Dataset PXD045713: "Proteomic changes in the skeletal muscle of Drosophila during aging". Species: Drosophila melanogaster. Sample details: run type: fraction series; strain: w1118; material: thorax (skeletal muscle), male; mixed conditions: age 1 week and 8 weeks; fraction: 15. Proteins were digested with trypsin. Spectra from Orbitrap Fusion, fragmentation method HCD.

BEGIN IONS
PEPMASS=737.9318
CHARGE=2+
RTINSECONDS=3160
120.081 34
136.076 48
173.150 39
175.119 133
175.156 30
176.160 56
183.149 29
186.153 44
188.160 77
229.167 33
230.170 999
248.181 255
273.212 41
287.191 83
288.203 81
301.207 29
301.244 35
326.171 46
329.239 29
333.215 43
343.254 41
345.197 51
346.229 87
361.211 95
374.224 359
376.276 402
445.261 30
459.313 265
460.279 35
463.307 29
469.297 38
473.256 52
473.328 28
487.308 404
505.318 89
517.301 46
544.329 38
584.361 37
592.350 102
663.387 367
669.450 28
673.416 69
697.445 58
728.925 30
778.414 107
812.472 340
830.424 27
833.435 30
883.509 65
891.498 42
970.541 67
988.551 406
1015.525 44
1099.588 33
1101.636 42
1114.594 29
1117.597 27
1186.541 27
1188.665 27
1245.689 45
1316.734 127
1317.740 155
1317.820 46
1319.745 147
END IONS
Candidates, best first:
* [TMT6plex]-GSLPLDASEK[TMT6plex] (prob. 0.99)
Calculated monoisotopic mass: 1473.8445 Da; Intensity explained: 67%; Bonds covered: 9 of 9; Measured neutral mass: 1473.849 Da
Labelled peaks: 230.17 is intact tag, 287.19 is b1, 326.17 is PLD internal, 346.23 is a2, 374.22 is b2, 376.28 is y1, 459.31 is a3, 469.30 is b3-18, 487.31 is b3, 505.32 is y2, 584.36 is b4, 592.35 is y3, 663.39 is y4, 669.45 is a5, 697.45 is b5, 728.93 is parent-18(2+), 778.41 is y5, 812.47 is b6, 883.51 is b7, 891.50 is y6, 970.54 is b8, 988.55 is y7, 1099.59 is b9, 1101.64 is y8, 1188.67 is y9